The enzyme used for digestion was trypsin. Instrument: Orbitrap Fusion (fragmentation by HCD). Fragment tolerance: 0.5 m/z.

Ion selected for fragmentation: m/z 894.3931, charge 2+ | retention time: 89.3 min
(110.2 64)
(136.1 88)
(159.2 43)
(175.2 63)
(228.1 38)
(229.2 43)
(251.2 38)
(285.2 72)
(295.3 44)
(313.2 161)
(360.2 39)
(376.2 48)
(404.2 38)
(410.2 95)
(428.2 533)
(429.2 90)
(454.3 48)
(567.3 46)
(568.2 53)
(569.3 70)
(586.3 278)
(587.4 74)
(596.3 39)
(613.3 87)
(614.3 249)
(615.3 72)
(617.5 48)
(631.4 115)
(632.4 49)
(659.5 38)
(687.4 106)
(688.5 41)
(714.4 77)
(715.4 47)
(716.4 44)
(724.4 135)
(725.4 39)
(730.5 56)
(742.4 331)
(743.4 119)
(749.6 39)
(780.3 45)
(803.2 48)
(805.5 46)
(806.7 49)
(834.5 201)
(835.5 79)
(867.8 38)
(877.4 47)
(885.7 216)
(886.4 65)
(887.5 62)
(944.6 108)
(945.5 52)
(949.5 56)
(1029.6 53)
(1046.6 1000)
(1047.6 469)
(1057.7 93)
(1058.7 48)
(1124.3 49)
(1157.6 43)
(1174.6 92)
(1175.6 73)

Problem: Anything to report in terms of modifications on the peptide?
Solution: Yes. What should be reported: formylation on the N-terminus.

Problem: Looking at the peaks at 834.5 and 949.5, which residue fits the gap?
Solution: The spacing comes out at 115.0. That corresponds to aspartate (D), residue mass 115.0.

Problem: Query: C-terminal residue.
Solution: Residue: arginine (R).

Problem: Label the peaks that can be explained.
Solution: y1+ (175.2); y3+ (360.2); y5+ (586.3); y6+ (687.4); y7+ (834.5); y8+ (949.5); y9+ (1046.6); y10+ (1174.6); b2+ (313.2); b3+ (428.2); b4+ (614.3); b5+ (742.4); y2-H2O+ (228.1); y2-NH3+ (229.2); y5-NH3+ (569.3); y9-NH3+ (1029.6); y10-NH3+ (1157.6); b2-H2O+ (295.3); b3-H2O+ (410.2); b4-H2O+ (596.3); b5-H2O+ (724.4); a2+ (285.2); a5+ (714.4); prec-H2O++ (885.7); H immonium (110.2); W immonium (159.2); b3+ isotope (429.2); y5+ isotope (587.4); b4+ isotope (615.3); y6+ isotope (688.5); b5+ isotope (743.4); y7+ isotope (835.5); y9+ isotope (1047.6); y10+ isotope (1175.6)

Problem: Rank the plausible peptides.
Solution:
1. (fo)-FHDWQPDFTPENAR	90%

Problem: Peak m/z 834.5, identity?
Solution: Ion: y7+. m/z: 834.5. Corresponds to the last 7 residues (FTPENAR), charge 1+.

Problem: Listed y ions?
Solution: y1, y3, y5, y6, y7, y8, y9 and y10.

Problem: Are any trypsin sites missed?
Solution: Zero.

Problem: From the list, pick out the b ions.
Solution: b2, b3, b4 and b5.